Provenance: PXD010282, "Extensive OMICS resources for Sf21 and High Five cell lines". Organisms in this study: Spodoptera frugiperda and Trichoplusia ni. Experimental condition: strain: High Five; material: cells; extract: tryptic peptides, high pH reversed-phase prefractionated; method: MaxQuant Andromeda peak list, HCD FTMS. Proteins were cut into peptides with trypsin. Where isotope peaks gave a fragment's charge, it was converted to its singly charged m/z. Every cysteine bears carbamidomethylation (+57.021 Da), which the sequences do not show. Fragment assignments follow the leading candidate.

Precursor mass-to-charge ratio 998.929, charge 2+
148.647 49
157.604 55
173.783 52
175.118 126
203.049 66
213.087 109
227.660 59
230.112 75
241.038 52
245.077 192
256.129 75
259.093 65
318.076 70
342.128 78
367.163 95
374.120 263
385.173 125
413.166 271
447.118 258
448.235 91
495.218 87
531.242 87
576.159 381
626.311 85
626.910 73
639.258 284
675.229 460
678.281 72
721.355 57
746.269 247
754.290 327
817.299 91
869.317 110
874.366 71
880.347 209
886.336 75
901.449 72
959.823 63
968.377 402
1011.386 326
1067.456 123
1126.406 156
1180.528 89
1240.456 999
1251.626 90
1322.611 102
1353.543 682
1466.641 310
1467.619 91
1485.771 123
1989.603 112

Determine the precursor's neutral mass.
Neutral mass = 2 × (m/z − 1.00728) = 1995.843 Da.

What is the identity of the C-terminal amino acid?
Arginine (R).

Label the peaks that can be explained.
175.118 y1, 213.087 b2-H2O, 385.173 b4-H2O, 448.235 y3, 531.242 b5, 626.311 b6-H2O, 678.281 y5, 880.347 y7, 1011.386 y8, 1126.406 y9, 1240.456 y10, 1353.543 y11, 1466.641 y12

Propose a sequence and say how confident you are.
ETATQLINDMSDDDLCR
Probability: 0.99

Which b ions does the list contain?
b5.

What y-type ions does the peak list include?
y1, y3, y5, y7, y8, y9, y10, y11 and y12.

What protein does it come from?
Phosphatidylinositol 4-phosphate 3-kinase C2 domain-containing subunit alpha isoform X1 (LOC113507614, A0A7E5X1F8, Trichoplusia ni), residues 1045 to 1061.